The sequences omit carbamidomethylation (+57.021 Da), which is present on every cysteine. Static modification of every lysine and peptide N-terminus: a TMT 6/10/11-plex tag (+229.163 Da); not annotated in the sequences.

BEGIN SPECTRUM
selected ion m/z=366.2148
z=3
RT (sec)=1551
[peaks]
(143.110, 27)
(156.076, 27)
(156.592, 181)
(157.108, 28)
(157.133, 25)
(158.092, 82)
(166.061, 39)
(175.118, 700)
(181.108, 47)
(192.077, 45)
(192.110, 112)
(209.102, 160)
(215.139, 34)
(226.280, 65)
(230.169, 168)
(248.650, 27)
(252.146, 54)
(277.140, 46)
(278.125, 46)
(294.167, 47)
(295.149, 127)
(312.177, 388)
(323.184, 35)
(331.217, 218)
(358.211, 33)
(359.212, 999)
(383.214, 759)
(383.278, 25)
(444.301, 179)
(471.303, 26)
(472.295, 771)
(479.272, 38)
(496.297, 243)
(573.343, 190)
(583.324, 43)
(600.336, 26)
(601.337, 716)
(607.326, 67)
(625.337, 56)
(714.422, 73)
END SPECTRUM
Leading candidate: ELELAHR 0.99
Molecular formula: C45[13C]4H82N13[15N]O14
Backbone bonds with an ion: 6 of 6
Peak annotations: 359.212 = b1; 472.295 = b2; 383.214 = y3; 601.337 = b3; 175.118 = y1; 312.177 = y2; 496.297 = y4; 331.217 = a1; 573.343 = a3; 156.592 = y2++; 444.301 = a2; 230.169 = intact tag; 209.102 = internal AH; 295.149 = y2-NH3; 192.110 = y3++; 158.092 = y1-NH3; 714.422 = b4; 607.326 = y5-H2O; 625.337 = y5; 181.108 = internal AH-CO; 294.167 = y2-H2O; 583.324 = b3-H2O; 479.272 = y4-NH3; 157.108 = y1-H2O; 248.650 = y4++

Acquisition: This sample is of Homo sapiens origin. The sample: strain: SaOS-2; material: osteosarcoma cells; tmt mix: MST4 overexpression and empty vector control, three replicates each. Peptides were generated by digestion with trypsin. Acquisition details: instrument Orbitrap Fusion, fragmentation HCD.